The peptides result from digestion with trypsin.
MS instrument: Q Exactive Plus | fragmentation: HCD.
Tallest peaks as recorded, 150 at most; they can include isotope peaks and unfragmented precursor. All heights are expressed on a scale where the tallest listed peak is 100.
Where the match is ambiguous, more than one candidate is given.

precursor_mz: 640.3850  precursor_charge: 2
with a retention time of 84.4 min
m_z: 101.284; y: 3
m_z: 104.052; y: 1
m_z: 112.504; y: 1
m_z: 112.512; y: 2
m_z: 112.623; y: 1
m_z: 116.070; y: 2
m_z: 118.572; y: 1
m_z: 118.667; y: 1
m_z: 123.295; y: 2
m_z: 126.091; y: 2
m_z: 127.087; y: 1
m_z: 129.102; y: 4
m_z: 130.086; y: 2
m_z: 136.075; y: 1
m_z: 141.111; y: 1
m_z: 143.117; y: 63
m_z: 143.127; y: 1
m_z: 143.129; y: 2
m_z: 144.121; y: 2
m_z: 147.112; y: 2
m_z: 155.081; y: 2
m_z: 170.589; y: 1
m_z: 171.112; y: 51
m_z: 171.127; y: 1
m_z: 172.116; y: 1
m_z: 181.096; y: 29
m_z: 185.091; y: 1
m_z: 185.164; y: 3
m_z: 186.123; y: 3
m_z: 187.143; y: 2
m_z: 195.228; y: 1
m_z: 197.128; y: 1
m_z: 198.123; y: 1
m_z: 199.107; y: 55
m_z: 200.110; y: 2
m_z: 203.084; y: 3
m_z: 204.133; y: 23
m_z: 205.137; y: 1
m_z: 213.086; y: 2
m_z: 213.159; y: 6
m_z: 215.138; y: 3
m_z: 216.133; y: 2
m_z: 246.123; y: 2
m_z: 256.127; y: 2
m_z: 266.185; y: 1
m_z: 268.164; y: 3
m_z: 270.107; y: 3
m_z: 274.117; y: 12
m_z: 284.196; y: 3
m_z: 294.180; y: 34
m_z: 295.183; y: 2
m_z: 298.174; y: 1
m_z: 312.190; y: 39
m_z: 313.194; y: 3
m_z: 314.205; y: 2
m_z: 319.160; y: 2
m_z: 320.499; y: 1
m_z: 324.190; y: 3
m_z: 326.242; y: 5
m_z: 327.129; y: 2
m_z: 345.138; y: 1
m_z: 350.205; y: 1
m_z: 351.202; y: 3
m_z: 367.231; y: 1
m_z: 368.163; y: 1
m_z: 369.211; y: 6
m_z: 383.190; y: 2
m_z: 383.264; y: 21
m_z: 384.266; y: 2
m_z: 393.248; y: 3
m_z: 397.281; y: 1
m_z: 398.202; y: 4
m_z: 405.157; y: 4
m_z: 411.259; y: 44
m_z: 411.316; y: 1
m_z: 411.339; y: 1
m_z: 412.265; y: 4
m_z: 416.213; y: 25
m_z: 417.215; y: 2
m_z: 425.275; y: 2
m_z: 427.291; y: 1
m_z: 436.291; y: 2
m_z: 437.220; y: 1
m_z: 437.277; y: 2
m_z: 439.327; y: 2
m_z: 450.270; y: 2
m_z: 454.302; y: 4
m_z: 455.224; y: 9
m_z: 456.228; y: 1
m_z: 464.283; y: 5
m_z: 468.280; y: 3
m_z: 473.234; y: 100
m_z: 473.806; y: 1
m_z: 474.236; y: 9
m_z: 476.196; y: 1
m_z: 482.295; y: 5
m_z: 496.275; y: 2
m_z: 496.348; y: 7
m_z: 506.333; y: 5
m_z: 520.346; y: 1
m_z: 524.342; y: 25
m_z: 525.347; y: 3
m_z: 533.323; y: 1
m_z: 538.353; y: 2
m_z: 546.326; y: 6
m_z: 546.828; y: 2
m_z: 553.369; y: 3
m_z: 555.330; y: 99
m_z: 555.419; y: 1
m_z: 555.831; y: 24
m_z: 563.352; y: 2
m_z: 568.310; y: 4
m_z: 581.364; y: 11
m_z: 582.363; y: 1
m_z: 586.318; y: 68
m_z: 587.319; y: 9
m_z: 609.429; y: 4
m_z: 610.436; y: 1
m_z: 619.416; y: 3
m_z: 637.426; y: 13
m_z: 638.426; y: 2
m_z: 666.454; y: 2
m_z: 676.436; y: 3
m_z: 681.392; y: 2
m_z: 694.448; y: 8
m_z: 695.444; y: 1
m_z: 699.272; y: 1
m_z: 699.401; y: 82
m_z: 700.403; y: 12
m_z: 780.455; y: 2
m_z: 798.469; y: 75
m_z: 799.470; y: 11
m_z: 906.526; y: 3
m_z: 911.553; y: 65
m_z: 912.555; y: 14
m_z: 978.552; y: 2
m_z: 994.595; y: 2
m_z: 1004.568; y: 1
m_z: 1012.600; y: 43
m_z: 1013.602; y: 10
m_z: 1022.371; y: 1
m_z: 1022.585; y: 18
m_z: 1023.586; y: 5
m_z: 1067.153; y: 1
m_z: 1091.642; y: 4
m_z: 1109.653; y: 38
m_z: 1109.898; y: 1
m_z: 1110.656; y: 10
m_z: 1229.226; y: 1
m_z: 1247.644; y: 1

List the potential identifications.
* GIPTLVILGPDGK: almost certain, 99%

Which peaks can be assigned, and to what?
GP-CO internal at 127.087 | y1-H2O at 129.102 | y1-NH3 at 130.086 | a2 at 143.117 | a2 M+1 at 144.121 | y1 at 147.112 | GP internal at 155.081 | b2 at 171.112 | b2 M+1 at 172.116 | PT-H2O internal at 181.096 | PD-CO internal at 185.091 | LV-CO internal at 185.164 | y2-H2O at 186.123 | TL-CO internal at 187.143 | TL-H2O internal at 197.128 | PT internal at 199.107 | PT internal M+1 at 200.110 | y2 at 204.133 | y2 M+1 at 205.137 | PD internal at 213.086 | LV internal at 213.159 | TL internal at 215.138 | b3 at 268.164 | GPD internal at 270.107 | ILG internal at 284.196 | IPT-H2O internal at 294.180 | IPT-H2O internal M+1 at 295.183 | IPT internal at 312.190 | IPT internal M+1 at 313.194 | TLV internal at 314.205 | y3 at 319.160 | LVI internal at 326.242 | GPDG internal at 327.129 | y7^2 at 350.205 | b4-H2O at 351.202 | b4 at 369.211 | LGPD internal at 383.190 | VILG internal at 383.264 | VILG internal M+1 at 384.266 | y4-H2O at 398.202 | PTLV internal at 411.259 | PTLV internal M+1 at 412.265 | y4 at 416.213 | y4 M+1 at 417.215 | IPTL internal at 425.275 | TLVI internal at 427.291 | LVIL internal at 439.327 | a5 at 454.302 | y5-H2O at 455.224 | y5-H2O M+1 at 456.228 | b5-H2O at 464.283 | y5 at 473.234 | y5 M+1 at 474.236 | b5 at 482.295 | PTLVI internal at 524.342 | PTLVI internal M+1 at 525.347 | y11-H2O^2 at 546.326 | y11-H2O^2 M+1 at 546.828 | a6 at 553.369 | y11^2 at 555.330 | y11^2 M+1 at 555.831 | b6-H2O at 563.352 | y6-H2O at 568.310 | b6 at 581.364 | b6 M+1 at 582.363 | y6 at 586.318 | y6 M+1 at 587.319 | PTLVIL internal at 637.426 | PTLVIL internal M+1 at 638.426 | a7 at 666.454 | b7-H2O at 676.436 | y7-H2O at 681.392 | b7 at 694.448 | y7 at 699.401 | y7 M+1 at 700.403 | y8-H2O at 780.455 | y8 at 798.469 | y8 M+1 at 799.470 | y9 at 911.553 | y9 M+1 at 912.555 | y10-H2O at 994.595 | y10 at 1012.600 | y10 M+1 at 1013.602 | y11-H2O at 1091.642 | y11 at 1109.653 | y11 M+1 at 1110.656

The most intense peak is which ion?
At m/z 473.234 the ion is y5, which denotes the last 5 residues (GPDGK), charge 1+.

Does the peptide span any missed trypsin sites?
The peptide contains none.

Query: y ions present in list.
y1, y2, y3, y4, y5, y6, y7, y8, y9, y10 and y11.